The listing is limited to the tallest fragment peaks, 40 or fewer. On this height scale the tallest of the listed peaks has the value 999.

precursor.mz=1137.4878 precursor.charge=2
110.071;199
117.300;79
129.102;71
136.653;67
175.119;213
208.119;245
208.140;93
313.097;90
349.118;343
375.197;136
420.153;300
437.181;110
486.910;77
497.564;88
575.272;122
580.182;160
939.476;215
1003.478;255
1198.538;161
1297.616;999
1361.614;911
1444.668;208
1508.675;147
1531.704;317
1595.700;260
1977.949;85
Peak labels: 175.12 y1 +R; 375.20 y3 +AE; 575.27 y5 +AE; 1003.48 y9; 1361.61 y12 +PTC[Carbamidomethyl]; 1508.68 y13 +F; 1595.70 y14 +S; 349.12 b3 +NSM[Oxidation]; 420.15 b4 +A; 580.18 b5 +C[Carbamidomethyl]; 1297.62 y12-CH4SO; 1531.70 y14-CH4SO
Assignment: NSM[Oxidation]AC[Carbamidomethyl]VSFPTC[Carbamidomethyl]PLAM[Oxidation]AEAER
Probability correct: 0.99
Elemental formula: C92H148N26O33S4
Theoretical neutral mass: 2272.9585 Da
Precursor error: +1.1 ppm
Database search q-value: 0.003
Observed mass: 2272.961 Da
Order not fixed by the main ion series: N1-M3, P9-C11, P12-M15, A16-E17, A18-E19

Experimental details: The protein sample was treated with trypsin for digestion. The spectra come from Q Exactive, and fragmentation was by HCD.